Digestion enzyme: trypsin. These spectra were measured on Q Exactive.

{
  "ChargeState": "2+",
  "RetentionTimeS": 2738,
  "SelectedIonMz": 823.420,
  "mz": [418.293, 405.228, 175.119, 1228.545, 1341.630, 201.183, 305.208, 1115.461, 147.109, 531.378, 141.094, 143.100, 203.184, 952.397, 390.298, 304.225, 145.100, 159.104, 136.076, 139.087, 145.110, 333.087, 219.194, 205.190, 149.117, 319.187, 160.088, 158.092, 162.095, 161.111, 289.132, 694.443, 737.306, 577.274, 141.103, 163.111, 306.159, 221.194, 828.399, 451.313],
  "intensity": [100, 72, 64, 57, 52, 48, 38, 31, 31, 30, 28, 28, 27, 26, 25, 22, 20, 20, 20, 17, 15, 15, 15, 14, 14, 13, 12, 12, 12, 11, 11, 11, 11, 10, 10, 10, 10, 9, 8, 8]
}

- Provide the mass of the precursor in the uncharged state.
  1644.825 Da, which is the difference m/z − 1.00728 multiplied by 2.

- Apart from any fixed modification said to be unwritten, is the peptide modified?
  Yes, this peptide has an iTRAQ 8-plex tag on the N-terminus and carbamidomethylation on C6.

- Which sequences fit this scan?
  (+304.21)-ILYSQC(+57.02)GDVMR
Assignment confidence: 99%
Close rivals: n/a

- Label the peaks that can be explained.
    175.119 y1+
  306.159 y2+
  405.228 y3+
  577.274 y5+
  737.306 y6+
  952.397 y8+
  1115.461 y9+
  1228.545 y10+
  418.293 b1+
  531.378 b2+
  694.443 b3+
  158.092 y1-NH3+
  289.132 y2-NH3+
  390.298 a1+
  333.087 internal-C(+57.02)GD
  136.076 imm. Y

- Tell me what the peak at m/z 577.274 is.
  The peak at m/z 577.274 is y5+: the last 5 residues (GDVMR), charge 1+.

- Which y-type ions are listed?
  y1, y2, y3, y5, y6, y8, y9 and y10.

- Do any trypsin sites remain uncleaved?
  There are none.

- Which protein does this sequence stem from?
  Myosin light chain 6B (MYL6B, P14649), residues 84 to 94; number of other genes with the same peptide: 1.